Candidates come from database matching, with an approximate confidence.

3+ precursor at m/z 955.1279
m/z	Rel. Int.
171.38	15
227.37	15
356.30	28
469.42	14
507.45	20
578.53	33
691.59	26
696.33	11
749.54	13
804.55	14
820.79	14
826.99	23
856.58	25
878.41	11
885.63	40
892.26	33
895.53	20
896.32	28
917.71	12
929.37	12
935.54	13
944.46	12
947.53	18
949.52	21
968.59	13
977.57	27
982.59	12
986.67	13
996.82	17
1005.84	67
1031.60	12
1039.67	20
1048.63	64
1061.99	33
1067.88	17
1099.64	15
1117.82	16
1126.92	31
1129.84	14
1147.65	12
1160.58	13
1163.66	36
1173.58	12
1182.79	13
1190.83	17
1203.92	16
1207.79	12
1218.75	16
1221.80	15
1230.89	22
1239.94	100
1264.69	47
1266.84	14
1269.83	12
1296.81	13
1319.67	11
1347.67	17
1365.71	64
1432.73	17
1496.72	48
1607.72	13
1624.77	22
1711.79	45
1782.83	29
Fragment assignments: 507.45 y4, 578.53 y5, 691.59 y6, 885.63 y8, 1048.63 y9, 1163.66 y10, 1264.69 y11, 1365.71 y12, 1496.72 y13, 1624.77 y14, 1711.79 y15, 856.58 y15^2+, 1782.83 y16, 892.26 y16^2+, 1005.84 y19^2+, 1061.99 y20^2+, 1126.92 y21^2+, 1239.94 y23^2+, 826.99 y23^3+, 1296.81 y24^2+, 171.38 b2, 968.59 b10, 1031.60 y9-17, 1117.82 y21-18^2+, 1230.89 y23-18^2+, 949.52 precursor-18^3+
Best candidate: AVTNPEELGGLASQMTTDYGHLAFQGR
Match confidence: 99%
Mods: none | Mass error: +0.4 ppm | Bond coverage: 19 of 26 | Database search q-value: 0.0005 | From protein: Talin-2 (TLN2, A0ABM5EYZ9) | Organism: Pogona vitticeps | Observed mass: 2862.362 Da | Order taken from the database: A1-V2, P5-E6, G20-H21, F24-R27

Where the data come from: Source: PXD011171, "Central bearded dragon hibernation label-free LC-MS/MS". Species sampled: Pogona vitticeps. The study profiles transcriptome and proteome changes across the hibernation season in a reptile, the central bearded dragon. Brain, heart and skeletal muscle were taken from three male animals per time point; proteomics compared late hibernation with 2 months post-arousal using label-free quantification. Protease used: trypsin. Acquisition instrument: Orbitrap Fusion Lumos. Low-resolution MS/MS; allow 0.5 m/z on fragment masses.